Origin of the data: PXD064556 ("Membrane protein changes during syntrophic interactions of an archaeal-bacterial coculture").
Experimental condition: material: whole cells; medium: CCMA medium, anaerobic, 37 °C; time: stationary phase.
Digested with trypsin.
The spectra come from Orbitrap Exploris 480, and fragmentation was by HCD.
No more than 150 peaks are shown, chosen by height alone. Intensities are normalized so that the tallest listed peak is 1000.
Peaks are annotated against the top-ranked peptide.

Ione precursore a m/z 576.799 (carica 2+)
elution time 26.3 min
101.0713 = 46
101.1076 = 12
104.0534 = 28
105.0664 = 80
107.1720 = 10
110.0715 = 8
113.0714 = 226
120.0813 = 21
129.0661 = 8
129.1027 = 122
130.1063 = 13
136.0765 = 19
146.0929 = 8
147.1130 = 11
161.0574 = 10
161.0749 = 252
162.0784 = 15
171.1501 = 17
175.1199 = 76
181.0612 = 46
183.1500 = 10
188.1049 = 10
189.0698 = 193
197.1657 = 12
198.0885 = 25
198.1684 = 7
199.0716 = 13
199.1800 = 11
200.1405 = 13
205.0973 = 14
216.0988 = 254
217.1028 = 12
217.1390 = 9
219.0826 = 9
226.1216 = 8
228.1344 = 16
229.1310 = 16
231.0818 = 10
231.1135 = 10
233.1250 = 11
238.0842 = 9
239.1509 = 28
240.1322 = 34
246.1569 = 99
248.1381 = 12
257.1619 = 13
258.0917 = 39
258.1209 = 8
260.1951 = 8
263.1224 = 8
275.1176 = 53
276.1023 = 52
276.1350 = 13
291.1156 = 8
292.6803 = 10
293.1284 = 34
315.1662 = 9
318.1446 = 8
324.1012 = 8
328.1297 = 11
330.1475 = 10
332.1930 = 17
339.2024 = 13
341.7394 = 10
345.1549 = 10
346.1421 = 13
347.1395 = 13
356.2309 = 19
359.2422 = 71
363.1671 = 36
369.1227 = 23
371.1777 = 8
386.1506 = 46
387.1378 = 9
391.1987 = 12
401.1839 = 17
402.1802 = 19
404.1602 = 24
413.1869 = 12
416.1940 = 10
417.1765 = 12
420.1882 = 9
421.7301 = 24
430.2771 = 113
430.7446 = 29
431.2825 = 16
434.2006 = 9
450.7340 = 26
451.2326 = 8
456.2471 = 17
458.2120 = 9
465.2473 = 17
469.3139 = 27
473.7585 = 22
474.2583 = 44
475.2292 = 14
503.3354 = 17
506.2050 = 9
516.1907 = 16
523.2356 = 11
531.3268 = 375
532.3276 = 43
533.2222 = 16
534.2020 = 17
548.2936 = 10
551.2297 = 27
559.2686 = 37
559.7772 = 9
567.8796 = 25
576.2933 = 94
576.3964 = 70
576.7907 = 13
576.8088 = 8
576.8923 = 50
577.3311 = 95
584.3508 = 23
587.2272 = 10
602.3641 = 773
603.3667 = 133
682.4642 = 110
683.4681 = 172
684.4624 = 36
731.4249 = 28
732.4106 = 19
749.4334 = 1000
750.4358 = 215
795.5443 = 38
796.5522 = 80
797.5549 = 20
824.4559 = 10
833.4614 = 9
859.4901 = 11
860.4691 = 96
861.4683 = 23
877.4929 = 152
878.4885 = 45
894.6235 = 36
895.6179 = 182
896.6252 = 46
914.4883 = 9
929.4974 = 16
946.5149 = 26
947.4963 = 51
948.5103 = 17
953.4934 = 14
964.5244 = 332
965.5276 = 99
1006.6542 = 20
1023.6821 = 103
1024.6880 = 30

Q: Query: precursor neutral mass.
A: By the relation M = (m/z − 1.00728) × 2, M is 1151.583 Da.

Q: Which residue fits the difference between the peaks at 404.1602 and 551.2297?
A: Between the peaks lies a gap of 147.0695, matching phenylalanine (F), for which the residue mass is 147.0684.

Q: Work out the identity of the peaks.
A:
y1	175.12
y2	246.16
y3	359.24
y4	430.28
y5	531.33
y6	602.36
y7	749.43
y8	877.49
y9	964.52
b2	189.07
b3	276.10
b4	404.16
b5	551.23
y2-NH3	229.13
y5-H2O++	257.16
y6-H2O	584.35
y6-H2O++	292.68
y7-H2O	731.42
y7-NH3	732.41
y8-NH3	860.47
y9-H2O	946.51
y9-NH3	947.50
y9-H2O++	473.76
b3-H2O	258.09
b4-H2O	386.15
b4-NH3	387.14
b5-H2O	533.22
b5-NH3	534.20
a2	161.07
a5	523.24
SQ-CO internal	188.10
SQ-H2O internal	198.09
SQ internal	216.10
MS internal	219.08
QF-CO internal	248.14
QF internal	276.14
SQF-H2O internal	345.15
MSQ internal	347.14
SQF internal	363.17
FATA internal	391.20
Q immonium	101.07
M immonium	104.05
F immonium	120.08
a2 13C	162.08
SQ internal 13C	217.10
y4 13C	431.28
y5 13C	532.33
y6 13C	603.37
y7 13C	750.44
y8-NH3 13C	861.47
y8 13C	878.49
y9 13C	965.53

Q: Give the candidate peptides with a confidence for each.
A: GMSQFATAIAR
Assignment confidence: 99%
Looks chimeric with: KQVLPAIIIR, charge 2, m/z 575.89; its peaks: b3 356.23, b4 469.31, y6 682.46, y7 795.54